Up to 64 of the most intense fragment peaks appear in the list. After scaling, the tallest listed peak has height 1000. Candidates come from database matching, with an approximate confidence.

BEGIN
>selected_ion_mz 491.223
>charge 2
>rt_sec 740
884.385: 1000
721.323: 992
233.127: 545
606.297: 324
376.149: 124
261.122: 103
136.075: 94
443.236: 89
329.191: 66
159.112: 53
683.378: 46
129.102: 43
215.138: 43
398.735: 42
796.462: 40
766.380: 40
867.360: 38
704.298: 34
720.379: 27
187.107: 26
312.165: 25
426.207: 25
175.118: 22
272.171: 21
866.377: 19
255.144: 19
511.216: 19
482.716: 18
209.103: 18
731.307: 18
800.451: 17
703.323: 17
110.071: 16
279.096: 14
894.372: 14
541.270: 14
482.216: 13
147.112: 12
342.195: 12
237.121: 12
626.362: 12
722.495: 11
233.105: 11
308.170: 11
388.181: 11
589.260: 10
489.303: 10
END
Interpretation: PYDYNGPR [secure, 99%]
Elemental formula: C44H60N12O14
Bond coverage: 7 of 7
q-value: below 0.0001
Species: Homo sapiens
Order taken from the database: none
Matched peaks:
- imm Y, 136.075
- y1, 175.118
- a2, 233.127
- y2-NH3, 255.144
- b2, 261.122
- y2, 272.171
- internal YD, 279.096
- y3-NH3, 312.165
- y3, 329.191
- b3, 376.149
- y4-NH3, 426.207
- y4, 443.236
- precursor-H2O++, 482.216
- y5, 606.297
- y6-NH3, 704.298
- y6, 721.323
- y7-H2O, 866.377
- y7-NH3, 867.360
- y7, 884.385

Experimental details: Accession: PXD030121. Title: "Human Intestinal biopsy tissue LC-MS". The specimen is from Homo sapiens. Sample details: material: colon biopsy tissue; clinical group: severe ulcerative colitis; treatment: none (no infliximab history). Digested with trypsin. Fragmentation by HCD; spectra measured on Orbitrap Exploris 480.